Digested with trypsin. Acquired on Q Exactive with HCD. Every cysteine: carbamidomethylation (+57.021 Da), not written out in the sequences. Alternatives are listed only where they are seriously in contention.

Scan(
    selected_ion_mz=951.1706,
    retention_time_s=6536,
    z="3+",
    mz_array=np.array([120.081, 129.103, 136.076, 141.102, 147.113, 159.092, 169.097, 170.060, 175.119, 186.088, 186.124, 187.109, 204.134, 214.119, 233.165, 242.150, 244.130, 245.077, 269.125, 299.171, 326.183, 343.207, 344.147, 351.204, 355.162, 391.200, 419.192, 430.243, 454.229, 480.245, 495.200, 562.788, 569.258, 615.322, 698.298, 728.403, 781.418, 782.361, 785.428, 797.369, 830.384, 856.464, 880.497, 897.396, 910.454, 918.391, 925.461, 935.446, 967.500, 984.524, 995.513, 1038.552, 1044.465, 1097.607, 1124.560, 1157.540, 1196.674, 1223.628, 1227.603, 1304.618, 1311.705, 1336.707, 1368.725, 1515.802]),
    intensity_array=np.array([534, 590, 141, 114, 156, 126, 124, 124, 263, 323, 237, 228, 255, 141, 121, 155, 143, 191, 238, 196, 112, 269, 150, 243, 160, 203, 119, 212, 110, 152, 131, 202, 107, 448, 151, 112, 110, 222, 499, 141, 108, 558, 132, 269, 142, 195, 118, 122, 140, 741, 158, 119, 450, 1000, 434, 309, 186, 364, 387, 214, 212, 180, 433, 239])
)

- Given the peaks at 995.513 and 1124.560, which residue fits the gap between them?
  The gap is 129.047, which matches glutamate (E), residue mass 129.043.

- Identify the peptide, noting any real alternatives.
  ANVKPEQIDEVIFGN[Deamidated]VIQAGLGQSPAR [0.99]

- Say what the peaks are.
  [(120.08, "imm(F)"), (141.10, "internal PA-CO"), (169.10, "internal PA"), (175.12, "y1"), (186.09, "b2"), (186.12, "internal NV-CO"), (214.12, "internal NV"), (242.15, "internal QI"), (245.08, "internal DE"), (299.17, "internal LGQ"), (326.18, "y3-NH3"), (343.21, "y3"), (344.15, "internal DEV"), (355.16, "internal PEQ"), (419.19, "internal FGN[Deamidated]V"), (430.24, "y4"), (562.79, "b10++"), (615.32, "y6"), (728.40, "y7"), (785.43, "y8"), (856.46, "y9"), (880.50, "b8"), (967.50, "y10-NH3"), (984.52, "y10"), (995.51, "b9"), (1097.61, "y11"), (1124.56, "b10"), (1196.67, "y12"), (1223.63, "b11"), (1311.71, "y13"), (1336.71, "b12"), (1368.73, "y14"), (1515.80, "y15")]